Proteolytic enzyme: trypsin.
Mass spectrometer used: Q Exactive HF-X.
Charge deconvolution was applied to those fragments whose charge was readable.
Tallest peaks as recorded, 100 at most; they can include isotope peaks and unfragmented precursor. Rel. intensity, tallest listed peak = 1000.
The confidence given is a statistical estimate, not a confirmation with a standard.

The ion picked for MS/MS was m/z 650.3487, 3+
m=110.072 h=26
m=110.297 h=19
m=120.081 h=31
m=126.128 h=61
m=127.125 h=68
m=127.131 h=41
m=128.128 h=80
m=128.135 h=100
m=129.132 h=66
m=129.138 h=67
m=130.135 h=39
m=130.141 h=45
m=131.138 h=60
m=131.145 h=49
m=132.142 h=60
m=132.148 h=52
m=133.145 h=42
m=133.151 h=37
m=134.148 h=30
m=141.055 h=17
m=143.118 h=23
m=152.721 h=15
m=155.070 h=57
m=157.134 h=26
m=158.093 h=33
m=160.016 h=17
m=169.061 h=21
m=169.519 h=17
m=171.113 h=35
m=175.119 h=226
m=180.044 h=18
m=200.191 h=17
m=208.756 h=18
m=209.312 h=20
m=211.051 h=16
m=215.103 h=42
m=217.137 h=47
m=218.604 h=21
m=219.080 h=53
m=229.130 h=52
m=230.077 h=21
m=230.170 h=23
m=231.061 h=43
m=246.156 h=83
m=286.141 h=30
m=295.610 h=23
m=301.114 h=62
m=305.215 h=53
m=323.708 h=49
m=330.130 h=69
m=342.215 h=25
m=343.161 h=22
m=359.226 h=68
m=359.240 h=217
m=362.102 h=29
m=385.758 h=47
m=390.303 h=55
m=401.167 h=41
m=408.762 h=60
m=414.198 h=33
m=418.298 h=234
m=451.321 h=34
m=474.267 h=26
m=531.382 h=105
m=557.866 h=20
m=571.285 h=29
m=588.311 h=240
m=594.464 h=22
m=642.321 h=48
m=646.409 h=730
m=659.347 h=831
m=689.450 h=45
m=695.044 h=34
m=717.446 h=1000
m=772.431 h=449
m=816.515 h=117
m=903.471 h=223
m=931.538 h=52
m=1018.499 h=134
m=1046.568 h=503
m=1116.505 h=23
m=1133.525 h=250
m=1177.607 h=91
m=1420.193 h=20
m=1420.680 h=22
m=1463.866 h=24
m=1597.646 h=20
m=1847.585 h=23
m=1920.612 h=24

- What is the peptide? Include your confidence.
  - [TMTpro]-LLDAVDDMLANDIAR (confident)

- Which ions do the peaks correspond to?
  126.128 -> tag reporter; 127.125 -> tag reporter; 127.131 -> tag reporter; 128.128 -> tag reporter; 128.135 -> tag reporter; 129.132 -> tag reporter; 129.138 -> tag reporter; 130.135 -> tag reporter; 130.141 -> tag reporter; 131.138 -> tag reporter; 131.145 -> tag reporter; 132.142 -> tag reporter; 132.148 -> tag reporter; 133.145 -> tag reporter; 133.151 -> tag reporter; 134.148 -> tag reporter; 143.118 -> int. AV-CO; 158.093 -> y1-NH3; 171.113 -> int. AV; 175.119 -> y1; 215.103 -> int. VD; 229.130 -> y2-NH3; 230.077 -> int. ND; 231.061 -> int. DD; 246.156 -> y2; 286.141 -> int. DAV; 301.114 -> int. AND; 305.215 -> tag ion; 330.130 -> int. VDD; 342.215 -> y3-NH3; 343.161 -> int. NDI; 359.240 -> y3; 362.102 -> int. DDM; 390.303 -> a1; 401.167 -> int. DAVD; 414.198 -> int. LAND; 418.298 -> b1; 474.267 -> y4; 531.382 -> b2; 571.285 -> y5-NH3; 588.311 -> y5; 642.321 -> y6-NH3; 646.409 -> b3; 659.347 -> y6; 689.450 -> a4; 717.446 -> b4; 772.431 -> y7; 816.515 -> b5; 903.471 -> y8; 931.538 -> b6; 1018.499 -> y9; 1046.568 -> b7; 1116.505 -> y10-NH3; 1133.525 -> y10; 1177.607 -> b8

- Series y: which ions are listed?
  y1, y2, y3, y4, y5, y6, y7, y8, y9 and y10.

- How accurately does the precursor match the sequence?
  The m/z calculates to 650.3493, so the error is -0.9 ppm.

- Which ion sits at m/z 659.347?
  The ion observed at m/z 659.347 is y6. It represents the last 6 residues (ANDIAR), charge 1+.